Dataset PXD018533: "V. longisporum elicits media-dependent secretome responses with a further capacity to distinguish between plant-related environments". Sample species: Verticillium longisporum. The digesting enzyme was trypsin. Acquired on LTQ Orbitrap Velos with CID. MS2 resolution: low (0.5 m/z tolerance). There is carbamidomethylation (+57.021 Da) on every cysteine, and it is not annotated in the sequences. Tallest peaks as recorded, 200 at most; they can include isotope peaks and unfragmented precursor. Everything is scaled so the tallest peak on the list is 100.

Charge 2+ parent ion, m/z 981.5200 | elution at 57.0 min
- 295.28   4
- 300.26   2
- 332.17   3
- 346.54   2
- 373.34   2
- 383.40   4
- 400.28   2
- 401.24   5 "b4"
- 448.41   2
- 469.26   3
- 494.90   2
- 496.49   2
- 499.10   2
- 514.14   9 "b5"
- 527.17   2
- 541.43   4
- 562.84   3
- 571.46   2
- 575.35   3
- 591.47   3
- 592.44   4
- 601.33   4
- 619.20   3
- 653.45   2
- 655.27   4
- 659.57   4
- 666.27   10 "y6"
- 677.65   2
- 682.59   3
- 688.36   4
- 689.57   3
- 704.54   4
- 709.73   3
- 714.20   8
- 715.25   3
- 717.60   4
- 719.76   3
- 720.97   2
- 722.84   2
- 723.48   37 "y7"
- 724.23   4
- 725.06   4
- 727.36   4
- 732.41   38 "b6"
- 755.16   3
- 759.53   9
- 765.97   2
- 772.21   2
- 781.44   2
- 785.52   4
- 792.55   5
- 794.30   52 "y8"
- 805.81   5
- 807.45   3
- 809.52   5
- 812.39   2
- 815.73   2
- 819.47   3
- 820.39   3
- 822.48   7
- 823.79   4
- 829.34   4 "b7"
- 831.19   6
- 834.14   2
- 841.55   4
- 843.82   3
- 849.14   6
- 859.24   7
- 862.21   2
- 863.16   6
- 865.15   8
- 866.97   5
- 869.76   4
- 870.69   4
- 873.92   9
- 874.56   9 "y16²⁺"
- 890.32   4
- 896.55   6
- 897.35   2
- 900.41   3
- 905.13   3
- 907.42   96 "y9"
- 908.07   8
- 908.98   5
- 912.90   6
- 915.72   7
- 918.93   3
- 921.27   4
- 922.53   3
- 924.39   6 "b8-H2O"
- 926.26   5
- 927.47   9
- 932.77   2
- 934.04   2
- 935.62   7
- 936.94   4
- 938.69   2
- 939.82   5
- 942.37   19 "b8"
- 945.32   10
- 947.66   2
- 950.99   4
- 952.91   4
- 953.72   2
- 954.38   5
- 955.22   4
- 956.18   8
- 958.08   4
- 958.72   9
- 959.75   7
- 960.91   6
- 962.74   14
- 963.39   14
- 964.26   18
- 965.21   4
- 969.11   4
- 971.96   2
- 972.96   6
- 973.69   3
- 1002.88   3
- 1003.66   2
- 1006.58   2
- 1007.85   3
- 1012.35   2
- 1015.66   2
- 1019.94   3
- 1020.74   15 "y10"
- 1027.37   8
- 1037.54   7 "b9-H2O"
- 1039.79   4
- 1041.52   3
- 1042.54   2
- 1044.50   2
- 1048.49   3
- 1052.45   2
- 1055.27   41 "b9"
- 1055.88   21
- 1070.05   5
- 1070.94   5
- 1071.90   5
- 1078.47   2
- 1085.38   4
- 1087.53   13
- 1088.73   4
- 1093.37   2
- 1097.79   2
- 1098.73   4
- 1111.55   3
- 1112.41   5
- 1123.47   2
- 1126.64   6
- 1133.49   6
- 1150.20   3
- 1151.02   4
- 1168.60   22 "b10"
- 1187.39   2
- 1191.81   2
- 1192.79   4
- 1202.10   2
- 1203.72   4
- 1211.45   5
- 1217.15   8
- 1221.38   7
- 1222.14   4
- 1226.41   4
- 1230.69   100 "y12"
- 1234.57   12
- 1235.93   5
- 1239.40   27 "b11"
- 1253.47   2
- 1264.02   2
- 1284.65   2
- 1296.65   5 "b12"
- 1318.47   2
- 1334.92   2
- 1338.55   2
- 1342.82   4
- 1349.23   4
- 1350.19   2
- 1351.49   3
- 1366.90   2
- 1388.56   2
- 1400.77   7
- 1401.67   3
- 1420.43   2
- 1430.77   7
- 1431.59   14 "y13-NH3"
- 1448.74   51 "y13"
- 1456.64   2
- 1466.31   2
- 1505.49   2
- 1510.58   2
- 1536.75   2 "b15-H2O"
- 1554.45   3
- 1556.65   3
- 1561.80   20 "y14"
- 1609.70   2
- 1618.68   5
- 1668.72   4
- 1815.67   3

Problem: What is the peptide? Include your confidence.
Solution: ITGEIW(+31.99)PLILAGGNSNFK (good)

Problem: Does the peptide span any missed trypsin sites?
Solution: No site was missed.

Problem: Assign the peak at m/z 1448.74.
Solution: It is y13 at m/z 1448.74: the last 13 residues (WPLILAGGNSNFK), charge 1+.

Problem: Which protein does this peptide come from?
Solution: Rhamnogalacturonase A/B/Epimerase-like pectate lyase domain-containing protein (BN1708_007147, A0A0G4MRA7), residues 478 to 495; the same sequence is also encoded elsewhere (other genes: 4).

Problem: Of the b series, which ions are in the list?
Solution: b4, b5, b6, b7, b8, b9, b10, b11 and b12.